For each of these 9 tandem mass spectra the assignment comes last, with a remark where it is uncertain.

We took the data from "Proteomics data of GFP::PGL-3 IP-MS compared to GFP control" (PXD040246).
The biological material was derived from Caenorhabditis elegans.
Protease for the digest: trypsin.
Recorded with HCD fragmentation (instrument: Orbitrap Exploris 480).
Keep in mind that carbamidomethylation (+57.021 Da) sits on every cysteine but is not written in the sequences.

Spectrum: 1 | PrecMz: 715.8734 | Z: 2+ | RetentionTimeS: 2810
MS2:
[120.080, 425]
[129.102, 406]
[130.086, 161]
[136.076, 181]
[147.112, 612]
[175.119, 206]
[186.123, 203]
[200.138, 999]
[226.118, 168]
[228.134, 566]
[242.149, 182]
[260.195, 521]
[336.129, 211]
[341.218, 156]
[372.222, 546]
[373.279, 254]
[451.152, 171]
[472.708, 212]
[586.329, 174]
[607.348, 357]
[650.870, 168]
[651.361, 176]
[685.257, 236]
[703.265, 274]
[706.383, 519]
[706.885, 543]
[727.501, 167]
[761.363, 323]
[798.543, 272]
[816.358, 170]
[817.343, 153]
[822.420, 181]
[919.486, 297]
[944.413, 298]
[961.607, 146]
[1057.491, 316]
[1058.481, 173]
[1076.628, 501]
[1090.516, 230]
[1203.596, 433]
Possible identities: unidentified

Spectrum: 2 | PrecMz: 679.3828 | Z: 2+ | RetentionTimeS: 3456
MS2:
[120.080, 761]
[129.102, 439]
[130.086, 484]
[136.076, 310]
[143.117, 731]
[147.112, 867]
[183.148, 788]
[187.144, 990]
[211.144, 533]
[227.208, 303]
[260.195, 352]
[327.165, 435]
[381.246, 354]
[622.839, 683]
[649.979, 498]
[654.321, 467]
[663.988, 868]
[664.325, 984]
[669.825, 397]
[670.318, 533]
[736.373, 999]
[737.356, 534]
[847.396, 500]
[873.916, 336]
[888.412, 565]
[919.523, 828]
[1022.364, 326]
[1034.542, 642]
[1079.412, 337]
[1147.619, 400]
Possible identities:
* LPLGIQPVDFMK | probable
Modifications: none
Elemental formula: C64H104N14O16S
Calculated mass: 1356.7475 Da
Source protein: Proteasome subunit pbs-5 (pbs-5, Q9XUV0)
Fragment matches: 736.373: y(6); 147.112: y(1); 183.148: a(2); 120.080: immonium F; 622.839: y(11)^2; 1034.542: y(9); 211.144: b(2); 847.396: y(7)-NH3; 130.086: y(1)-NH3; 129.102: y(1)-H2O; 1147.619: y(10); 381.246: b(4)

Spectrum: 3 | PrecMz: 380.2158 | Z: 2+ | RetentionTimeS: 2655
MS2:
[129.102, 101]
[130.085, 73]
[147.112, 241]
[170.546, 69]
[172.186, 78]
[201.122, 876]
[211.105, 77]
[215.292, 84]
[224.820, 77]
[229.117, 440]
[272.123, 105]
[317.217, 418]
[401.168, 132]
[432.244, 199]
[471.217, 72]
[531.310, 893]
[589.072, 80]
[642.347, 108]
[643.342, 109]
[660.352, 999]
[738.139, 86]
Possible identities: no confident match

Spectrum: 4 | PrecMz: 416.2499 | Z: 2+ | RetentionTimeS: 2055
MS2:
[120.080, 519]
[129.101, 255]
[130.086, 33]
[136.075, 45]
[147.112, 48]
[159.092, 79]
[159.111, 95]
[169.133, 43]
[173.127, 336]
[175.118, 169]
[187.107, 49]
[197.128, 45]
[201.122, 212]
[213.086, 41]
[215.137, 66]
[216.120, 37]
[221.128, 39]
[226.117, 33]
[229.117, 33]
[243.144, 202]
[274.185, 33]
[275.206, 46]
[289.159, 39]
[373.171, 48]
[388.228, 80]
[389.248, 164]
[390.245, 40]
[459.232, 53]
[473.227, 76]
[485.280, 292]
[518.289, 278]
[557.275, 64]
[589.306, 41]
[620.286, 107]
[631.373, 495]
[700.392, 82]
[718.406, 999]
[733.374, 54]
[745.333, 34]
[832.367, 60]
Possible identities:
* ISLETLR | probable
Modifications: none
Elemental formula: C36H66N10O12
Calculated mass: 830.4862 Da
Fragment matches: 718.406: y(6); 631.373: y(5); 173.127: a(2); 518.289: y(4); 201.122: b(2); 175.118: y(1); 389.248: y(3); 700.392: y(6)-H2O; 215.137: int TL; 197.128: int TL-H2O

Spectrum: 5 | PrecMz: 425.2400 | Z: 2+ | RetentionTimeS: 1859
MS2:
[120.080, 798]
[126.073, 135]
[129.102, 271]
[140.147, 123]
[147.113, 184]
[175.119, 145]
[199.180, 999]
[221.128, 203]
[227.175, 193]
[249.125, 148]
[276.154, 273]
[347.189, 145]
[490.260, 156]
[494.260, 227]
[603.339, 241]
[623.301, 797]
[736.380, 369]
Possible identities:
* LIEFAEK | probable
Modifications: none
Elemental formula: C40H64N8O12
Calculated mass: 848.4644 Da
Source protein: HECT-type E3 ubiquitin transferase (eel-1, U4PBY0)
Fragment matches: 199.180: a(2); 120.080: immonium F; 623.301: y(5); 736.380: y(6); 276.154: y(2); 129.102: y(1)-H2O; 494.260: y(4); 227.175: b(2); 147.113: y(1); 347.189: y(3)

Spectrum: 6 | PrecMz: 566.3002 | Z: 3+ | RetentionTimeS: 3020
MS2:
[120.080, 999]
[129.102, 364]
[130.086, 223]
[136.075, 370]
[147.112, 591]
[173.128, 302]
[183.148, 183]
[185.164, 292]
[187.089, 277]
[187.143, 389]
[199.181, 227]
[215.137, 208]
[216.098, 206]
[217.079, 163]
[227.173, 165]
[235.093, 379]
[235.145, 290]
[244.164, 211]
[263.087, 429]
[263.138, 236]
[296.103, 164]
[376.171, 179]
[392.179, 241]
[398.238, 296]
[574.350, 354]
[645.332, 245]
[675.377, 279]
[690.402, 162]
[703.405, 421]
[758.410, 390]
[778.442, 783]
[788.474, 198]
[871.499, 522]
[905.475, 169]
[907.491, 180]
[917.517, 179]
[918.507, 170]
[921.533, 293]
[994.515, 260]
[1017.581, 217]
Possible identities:
* YVEPTLSEGFSQIVK | confident
Modifications: none
Elemental formula: C78H121N17O25
Calculated mass: 1695.8720 Da
Source protein: Uncharacterized protein F21D5.5 (F21D5.5, Q19683)
Fragment matches: 120.080: immonium F; 778.442: y(7); 147.112: y(1); 703.405: y(6)-H2O; 187.143: int TL-CO; 136.075: immonium Y; 129.102: y(1)-H2O; 574.350: y(5); 235.145: a(2); 994.515: y(9); 392.179: b(3); 263.138: b(2); 130.086: y(1)-NH3; 244.164: y(4)^2; 215.137: int TL; 216.098: int SQ; 907.491: y(8); 217.079: int SE

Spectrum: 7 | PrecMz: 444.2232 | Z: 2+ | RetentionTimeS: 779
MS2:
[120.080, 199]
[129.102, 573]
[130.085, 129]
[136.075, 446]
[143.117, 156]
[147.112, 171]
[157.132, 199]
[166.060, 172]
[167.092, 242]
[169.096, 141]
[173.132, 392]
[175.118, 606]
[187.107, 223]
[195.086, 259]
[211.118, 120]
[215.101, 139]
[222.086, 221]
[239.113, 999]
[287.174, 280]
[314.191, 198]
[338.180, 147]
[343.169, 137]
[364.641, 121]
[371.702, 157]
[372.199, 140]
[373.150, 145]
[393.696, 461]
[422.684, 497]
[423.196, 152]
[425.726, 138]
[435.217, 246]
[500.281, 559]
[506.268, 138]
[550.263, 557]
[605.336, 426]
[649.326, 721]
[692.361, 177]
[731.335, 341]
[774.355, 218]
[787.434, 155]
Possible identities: no confident match

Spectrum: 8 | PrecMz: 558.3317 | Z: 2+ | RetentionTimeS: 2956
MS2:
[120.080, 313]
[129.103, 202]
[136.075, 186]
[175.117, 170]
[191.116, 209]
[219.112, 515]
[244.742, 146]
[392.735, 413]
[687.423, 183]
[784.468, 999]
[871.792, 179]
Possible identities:
* FALPGTILQR | probable
Modifications: none
Elemental formula: C52H86N14O13
Calculated mass: 1114.6499 Da
Source protein: GTPase-activating protein pac-1 (pac-1, P34288)
Fragment matches: 784.468: y(7); 219.112: b(2); 392.735: y(7)^2; 120.080: immonium F; 191.116: a(2); 687.423: y(6); 175.117: y(1)

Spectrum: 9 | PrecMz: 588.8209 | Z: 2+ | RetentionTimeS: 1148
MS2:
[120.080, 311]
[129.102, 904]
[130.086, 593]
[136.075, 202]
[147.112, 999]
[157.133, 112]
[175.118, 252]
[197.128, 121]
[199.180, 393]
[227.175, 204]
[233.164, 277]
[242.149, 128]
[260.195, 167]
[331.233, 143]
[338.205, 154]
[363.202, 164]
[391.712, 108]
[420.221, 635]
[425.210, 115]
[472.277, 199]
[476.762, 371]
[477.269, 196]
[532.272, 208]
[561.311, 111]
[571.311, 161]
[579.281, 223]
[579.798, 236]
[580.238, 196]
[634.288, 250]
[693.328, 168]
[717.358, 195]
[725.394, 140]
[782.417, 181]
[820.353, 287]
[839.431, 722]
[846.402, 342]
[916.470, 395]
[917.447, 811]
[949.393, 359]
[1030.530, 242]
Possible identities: no confident match